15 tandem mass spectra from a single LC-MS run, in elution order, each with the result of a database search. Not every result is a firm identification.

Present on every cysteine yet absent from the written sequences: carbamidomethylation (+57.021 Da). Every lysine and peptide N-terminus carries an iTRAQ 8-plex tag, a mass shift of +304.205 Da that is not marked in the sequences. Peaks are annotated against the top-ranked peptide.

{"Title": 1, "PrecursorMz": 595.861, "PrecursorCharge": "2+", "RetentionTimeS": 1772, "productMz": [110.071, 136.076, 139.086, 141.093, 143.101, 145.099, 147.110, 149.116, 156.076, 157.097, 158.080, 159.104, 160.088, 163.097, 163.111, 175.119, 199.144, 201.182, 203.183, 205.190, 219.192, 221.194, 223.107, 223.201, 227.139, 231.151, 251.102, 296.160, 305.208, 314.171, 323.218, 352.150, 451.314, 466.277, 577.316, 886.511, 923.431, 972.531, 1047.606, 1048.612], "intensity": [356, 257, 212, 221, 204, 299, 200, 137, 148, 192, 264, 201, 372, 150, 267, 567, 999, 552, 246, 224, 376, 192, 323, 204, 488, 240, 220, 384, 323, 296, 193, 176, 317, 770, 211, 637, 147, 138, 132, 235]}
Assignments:
175.119 y_1
Peptide matches:
  GGVAGGSILR [45%]
  GGVRWRR [15%]
  something unlisted [40%]

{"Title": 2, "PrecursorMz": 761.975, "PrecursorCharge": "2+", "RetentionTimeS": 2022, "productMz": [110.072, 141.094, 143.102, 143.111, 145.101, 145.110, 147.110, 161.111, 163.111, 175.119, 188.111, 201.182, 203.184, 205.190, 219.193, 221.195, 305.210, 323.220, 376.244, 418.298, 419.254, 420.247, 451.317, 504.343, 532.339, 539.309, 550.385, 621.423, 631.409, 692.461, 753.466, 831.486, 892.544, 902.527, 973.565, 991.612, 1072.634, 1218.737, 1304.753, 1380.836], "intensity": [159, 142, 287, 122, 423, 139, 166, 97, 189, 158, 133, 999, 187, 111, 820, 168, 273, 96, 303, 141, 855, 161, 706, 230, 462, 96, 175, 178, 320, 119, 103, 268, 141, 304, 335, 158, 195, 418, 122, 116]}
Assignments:
451.317 y_1
550.385 y_2
621.423 y_3
692.461 y_4
892.544 y_6
991.612 y_7
419.254 b_1
532.339 b_2
631.409 b_3
831.486 b_5
902.527 b_6
973.565 b_7
1072.634 b_8
504.343 a_2
753.466 precursor-17^2+
Peptide matches:
  NIVEAAAVK [99%]
Formula: C54[13C]14H119N17[15N]2O19

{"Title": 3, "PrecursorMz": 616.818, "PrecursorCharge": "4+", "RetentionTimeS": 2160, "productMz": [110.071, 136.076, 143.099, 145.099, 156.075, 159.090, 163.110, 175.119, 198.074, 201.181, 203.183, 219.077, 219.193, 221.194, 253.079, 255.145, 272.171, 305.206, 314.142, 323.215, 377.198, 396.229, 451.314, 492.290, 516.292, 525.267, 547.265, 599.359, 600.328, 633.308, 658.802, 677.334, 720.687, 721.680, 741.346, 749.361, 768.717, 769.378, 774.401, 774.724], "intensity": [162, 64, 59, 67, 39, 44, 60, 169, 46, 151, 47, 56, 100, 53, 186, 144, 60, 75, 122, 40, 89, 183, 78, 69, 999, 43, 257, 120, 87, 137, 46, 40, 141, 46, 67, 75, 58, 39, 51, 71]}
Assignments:
175.119 y_1
396.229 y_6^2+
525.267 y_8^2+
633.308 y_10^2+
741.346 y_12^2+
492.290 b_3^2+
600.328 b_5^2+
Peptide matches:
  MKDTDSEEEIREAFR [90%]
Formula: C90[13C]14H170N28[15N]2O36S

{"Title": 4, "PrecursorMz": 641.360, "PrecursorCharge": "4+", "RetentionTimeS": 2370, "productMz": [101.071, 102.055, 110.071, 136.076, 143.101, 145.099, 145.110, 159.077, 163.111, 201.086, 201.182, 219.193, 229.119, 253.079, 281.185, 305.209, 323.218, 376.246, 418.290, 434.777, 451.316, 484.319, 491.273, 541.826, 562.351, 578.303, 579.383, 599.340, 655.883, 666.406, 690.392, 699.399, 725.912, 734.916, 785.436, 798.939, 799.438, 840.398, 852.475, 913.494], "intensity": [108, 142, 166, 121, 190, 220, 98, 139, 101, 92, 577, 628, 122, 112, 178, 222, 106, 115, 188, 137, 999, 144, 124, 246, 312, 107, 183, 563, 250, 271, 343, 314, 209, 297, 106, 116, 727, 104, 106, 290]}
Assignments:
451.316 y_1
579.383 y_2
666.406 y_3
852.475 y_5
434.777 b_2^2+
484.319 b_3^2+
541.826 b_4^2+
599.340 b_5^2+
655.883 b_6^2+
699.399 b_7^2+
734.916 b_8^2+
799.438 b_9^2+
913.494 b_11^2+
562.351 y_2-17
690.392 b_7-18^2+
725.912 b_8-18^2+
159.077 internal SA
201.086 internal AE
229.119 internal DL
101.071 Q immonium
102.055 E immonium
Peptide matches:
  MKVDDLSAELDASQK [99%]
Formula: C89[13C]21H188N27[15N]3O36S

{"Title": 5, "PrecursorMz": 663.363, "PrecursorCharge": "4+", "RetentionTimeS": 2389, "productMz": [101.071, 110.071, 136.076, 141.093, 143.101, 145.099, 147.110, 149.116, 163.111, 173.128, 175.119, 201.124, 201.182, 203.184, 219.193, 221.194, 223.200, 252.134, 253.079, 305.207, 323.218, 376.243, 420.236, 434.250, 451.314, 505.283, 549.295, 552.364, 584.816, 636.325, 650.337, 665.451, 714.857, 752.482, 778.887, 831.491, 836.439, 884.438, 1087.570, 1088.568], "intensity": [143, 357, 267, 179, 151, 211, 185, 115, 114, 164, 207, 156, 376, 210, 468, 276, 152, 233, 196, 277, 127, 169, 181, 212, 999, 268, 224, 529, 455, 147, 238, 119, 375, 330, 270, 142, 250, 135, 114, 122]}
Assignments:
451.314 y_1
552.364 y_2
665.451 y_3
752.482 y_4
420.236 b_1
831.491 b_5
549.295 b_7^2+
584.816 b_8^2+
650.337 b_9^2+
714.857 b_10^2+
778.887 b_11^2+
884.438 b_13-18^2+
173.128 internal IS-28
201.124 internal IS
101.071 Q immonium
110.071 H immonium
Peptide matches:
  DQVAIHEAMEQQTISITK [99%]
Formula: C100[13C]14H192N30[15N]2O37S
Source protein: DNA replication licensing factor MCM6 (C7M84_002576, A0A423TQL9)
Taxon: Penaeus vannamei

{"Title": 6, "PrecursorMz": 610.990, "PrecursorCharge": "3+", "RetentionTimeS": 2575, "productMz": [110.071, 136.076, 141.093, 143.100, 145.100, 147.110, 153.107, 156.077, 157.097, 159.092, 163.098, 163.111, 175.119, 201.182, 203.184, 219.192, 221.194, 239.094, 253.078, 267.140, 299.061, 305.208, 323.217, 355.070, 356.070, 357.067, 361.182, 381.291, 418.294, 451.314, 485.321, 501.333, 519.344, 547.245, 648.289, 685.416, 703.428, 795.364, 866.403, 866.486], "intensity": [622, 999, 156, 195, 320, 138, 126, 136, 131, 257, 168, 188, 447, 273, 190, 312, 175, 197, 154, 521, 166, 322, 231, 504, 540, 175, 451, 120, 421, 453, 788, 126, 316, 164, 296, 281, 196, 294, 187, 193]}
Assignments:
175.119 y_1
361.182 y_3
547.245 y_5
648.289 y_6
795.364 y_7
866.403 y_8
418.294 b_1
519.344 b_2
703.428 b_4
866.486 b_5
501.333 b_2-18
685.416 b_4-18
136.076 Y immonium
Peptide matches:
  ITPSYVAFTADGER [99%]
Formula: C75[13C]7H127N20[15N]O26

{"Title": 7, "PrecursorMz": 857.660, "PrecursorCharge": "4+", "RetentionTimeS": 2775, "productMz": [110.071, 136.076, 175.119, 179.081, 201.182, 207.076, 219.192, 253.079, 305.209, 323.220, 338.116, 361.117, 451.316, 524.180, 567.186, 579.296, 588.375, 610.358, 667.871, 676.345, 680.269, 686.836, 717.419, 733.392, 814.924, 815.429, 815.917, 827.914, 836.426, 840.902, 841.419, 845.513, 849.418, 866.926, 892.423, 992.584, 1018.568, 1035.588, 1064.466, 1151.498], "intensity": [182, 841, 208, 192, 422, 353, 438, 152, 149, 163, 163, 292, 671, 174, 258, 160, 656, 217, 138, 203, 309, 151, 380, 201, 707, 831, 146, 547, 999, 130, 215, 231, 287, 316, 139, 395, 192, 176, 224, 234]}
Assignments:
175.119 y_1
676.345 y_5
892.423 y_7
1064.466 y_9
1151.498 y_10
866.926 b_12^2+
110.071 H immonium
136.076 Y immonium
Peptide matches:
  FWEVISDEHGIDPVGQYSGDTDMQLER [60%]
  something unlisted [40%]

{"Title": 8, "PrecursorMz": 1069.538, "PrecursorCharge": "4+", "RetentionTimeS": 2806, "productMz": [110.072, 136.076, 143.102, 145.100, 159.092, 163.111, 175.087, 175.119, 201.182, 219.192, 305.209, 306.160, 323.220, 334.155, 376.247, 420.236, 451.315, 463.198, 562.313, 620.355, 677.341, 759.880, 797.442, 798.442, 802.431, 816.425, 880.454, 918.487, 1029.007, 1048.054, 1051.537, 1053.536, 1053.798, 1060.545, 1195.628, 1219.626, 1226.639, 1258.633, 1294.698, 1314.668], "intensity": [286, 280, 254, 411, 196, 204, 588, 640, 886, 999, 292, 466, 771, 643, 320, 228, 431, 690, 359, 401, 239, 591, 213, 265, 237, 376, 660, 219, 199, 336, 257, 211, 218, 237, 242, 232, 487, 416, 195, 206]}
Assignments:
175.119 y_1
1258.633 y_19^2+
1195.628 b_7
759.880 b_10^2+
816.425 b_11^2+
880.454 b_12^2+
1226.639 y_19-64^2+
620.355 b_2-18
1053.536 precursor-64^4+
110.072 H immonium
136.076 Y immonium
159.092 W immonium
Peptide matches:
  FWEIISDEHGIQPTGEYTGTDKDLM[Oxidation]ELQLER [60%]
  something unlisted [40%]

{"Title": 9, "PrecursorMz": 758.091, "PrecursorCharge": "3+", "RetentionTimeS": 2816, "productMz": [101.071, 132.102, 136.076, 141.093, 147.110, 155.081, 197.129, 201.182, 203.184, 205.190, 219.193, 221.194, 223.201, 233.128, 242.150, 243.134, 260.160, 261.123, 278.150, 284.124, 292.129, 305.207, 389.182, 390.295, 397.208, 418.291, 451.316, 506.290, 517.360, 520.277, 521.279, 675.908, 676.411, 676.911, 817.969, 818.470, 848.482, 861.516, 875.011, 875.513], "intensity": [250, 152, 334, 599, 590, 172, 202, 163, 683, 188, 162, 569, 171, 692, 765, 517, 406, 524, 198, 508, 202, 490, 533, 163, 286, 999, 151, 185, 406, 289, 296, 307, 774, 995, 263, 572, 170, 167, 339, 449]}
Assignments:
451.316 y_1
517.360 b_2
136.076 Y immonium
Peptide matches:
  VINEPTAAALAYGMDK [55%]
  ALSKMEERMATVAAR [15%]
  something unlisted [30%]

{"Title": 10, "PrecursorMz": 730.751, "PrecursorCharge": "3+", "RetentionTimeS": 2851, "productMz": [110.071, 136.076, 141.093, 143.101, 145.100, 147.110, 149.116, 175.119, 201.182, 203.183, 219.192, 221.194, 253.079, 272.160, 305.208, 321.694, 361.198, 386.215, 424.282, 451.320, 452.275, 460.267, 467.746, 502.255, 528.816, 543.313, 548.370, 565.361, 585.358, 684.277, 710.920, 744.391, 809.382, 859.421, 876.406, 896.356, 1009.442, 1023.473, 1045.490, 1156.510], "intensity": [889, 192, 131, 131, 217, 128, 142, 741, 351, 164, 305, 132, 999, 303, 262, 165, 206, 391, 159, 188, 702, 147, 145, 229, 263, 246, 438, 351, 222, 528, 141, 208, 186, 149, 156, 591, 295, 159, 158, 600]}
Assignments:
451.320 y_1
548.370 y_2
110.071 H immonium
Peptide matches:
  IETMLGDTAVAVHPK [60%]
  something unlisted [40%]

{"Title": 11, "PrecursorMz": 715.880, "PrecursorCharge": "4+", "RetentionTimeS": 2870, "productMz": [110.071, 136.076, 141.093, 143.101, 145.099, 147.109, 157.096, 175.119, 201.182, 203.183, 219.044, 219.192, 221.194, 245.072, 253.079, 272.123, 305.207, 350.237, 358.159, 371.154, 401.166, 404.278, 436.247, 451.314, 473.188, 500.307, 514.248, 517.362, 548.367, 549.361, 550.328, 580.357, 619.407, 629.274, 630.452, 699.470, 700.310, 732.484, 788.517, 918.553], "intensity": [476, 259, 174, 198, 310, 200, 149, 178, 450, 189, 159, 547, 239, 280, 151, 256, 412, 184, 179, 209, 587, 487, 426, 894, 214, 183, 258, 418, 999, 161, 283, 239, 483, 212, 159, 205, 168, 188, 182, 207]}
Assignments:
451.314 y_1
580.357 y_2
404.278 b_1
517.362 b_2
630.452 b_3
788.517 b_5
699.470 b_4-18
371.154 internal PSAD
Peptide matches:
  VIISAPSADAPMFVCGVNM[Oxidation]EK [65%]
  VIISAPSADAPM[Oxidation]FVCGVNMEK [25%]

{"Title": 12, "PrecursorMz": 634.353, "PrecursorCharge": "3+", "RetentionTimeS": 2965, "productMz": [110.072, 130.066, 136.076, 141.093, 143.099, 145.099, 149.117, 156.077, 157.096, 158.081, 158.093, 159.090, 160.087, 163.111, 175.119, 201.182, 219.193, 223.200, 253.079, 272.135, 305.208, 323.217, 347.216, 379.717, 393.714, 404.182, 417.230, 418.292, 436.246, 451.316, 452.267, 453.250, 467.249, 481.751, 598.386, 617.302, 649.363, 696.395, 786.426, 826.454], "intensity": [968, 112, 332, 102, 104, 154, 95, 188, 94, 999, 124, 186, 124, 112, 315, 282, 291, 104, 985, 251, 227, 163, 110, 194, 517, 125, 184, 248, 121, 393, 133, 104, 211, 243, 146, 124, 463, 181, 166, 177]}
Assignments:
451.316 y_1
598.386 y_2
436.246 b_1
649.363 b_3
786.426 b_4
393.714 b_4^2+
467.249 b_5^2+
110.072 H immonium
Peptide matches:
  MVNHFIQEFK [99%]
Formula: C74[13C]14H137N21[15N]2O21S

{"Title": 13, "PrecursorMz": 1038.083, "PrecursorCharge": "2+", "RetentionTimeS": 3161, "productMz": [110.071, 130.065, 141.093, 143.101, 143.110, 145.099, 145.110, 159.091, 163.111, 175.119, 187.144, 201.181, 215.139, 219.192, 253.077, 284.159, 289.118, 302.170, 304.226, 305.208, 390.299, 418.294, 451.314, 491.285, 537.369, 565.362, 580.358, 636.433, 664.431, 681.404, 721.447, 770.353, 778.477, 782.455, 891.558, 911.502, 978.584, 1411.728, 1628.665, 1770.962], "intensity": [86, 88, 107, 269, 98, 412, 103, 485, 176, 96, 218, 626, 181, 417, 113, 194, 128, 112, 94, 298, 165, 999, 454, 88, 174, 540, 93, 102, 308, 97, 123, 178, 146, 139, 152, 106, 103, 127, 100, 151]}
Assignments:
451.314 y_1
580.358 y_2
681.404 y_3
782.455 y_4
911.502 y_5
1411.728 y_10
418.294 b_1
565.362 b_2
664.431 b_3
721.447 b_4
778.477 b_5
891.558 b_6
978.584 b_7
390.299 a_1
537.369 a_2
636.433 a_3
159.091 W immonium
305.208 intact tag
Peptide matches:
  LFVGGLSWETTEK [99%]
Formula: C82[13C]14H151N21[15N]2O27

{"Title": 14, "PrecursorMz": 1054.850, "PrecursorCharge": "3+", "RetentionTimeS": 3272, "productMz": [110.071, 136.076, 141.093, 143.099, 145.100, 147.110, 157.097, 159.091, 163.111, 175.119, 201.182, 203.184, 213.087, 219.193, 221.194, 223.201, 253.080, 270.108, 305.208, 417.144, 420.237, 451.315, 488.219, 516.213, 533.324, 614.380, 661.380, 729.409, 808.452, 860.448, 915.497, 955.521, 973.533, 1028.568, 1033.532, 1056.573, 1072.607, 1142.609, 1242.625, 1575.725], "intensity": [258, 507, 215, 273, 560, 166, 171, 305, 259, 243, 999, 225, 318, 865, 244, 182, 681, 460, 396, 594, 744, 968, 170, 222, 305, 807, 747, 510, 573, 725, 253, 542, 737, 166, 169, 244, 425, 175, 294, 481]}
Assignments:
451.315 y_1
614.380 y_2
729.409 y_3
860.448 y_4
973.533 y_5
1072.607 y_6
420.237 b_1
533.324 b_2
661.380 b_3
808.452 b_4
955.521 b_5
1056.573 b_6
1242.625 b_8
1575.725 b_11
1028.568 a_6
213.087 internal DP
270.108 internal PDG
417.144 internal PDGM[Oxidation]
516.213 internal PDGM[Oxidation]V
136.076 Y immonium
Peptide matches:
  DLQFFTGESMDPDGM[Oxidation]VVLMDYK [85%]
  DLQFFTGESM[Oxidation]DPDGMVVLMDYK [15%]
Formula: C126[13C]14H216N30[15N]2O44S3

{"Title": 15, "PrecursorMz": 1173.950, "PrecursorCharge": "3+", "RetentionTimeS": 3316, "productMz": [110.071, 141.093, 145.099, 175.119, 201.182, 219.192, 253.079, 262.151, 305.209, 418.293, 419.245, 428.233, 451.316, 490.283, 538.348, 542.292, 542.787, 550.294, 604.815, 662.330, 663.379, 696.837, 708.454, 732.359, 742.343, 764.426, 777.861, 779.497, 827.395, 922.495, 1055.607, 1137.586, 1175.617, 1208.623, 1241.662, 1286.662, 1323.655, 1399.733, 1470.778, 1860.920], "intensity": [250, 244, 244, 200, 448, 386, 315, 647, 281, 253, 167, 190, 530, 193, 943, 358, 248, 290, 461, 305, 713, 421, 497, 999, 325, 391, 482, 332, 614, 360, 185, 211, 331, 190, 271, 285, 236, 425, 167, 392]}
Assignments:
451.316 y_1
538.348 y_2
708.454 y_4
779.497 y_5
1055.607 y_7
1241.662 y_9
1399.733 y_11
1470.778 y_12
550.294 b_2
663.379 b_3
764.426 b_4
922.495 b_6
1137.586 b_8
1208.623 b_9
1323.655 b_10
Peptide matches:
  NMITGTSQADCAVLIVAAGTGEFEAGISK [99%]
Formula: C137[13C]14H251N39[15N]2O50S2

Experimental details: The analysed material came from Penaeus vannamei. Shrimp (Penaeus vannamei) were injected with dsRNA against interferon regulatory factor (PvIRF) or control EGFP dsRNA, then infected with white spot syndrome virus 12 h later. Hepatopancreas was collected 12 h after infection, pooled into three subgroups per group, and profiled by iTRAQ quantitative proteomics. Experimental condition: material: hepatopancreas; treatment: white spot syndrome virus infection; time: 12 h post infection. The enzyme used for digestion was trypsin. Instrument used: Q Exactive HF.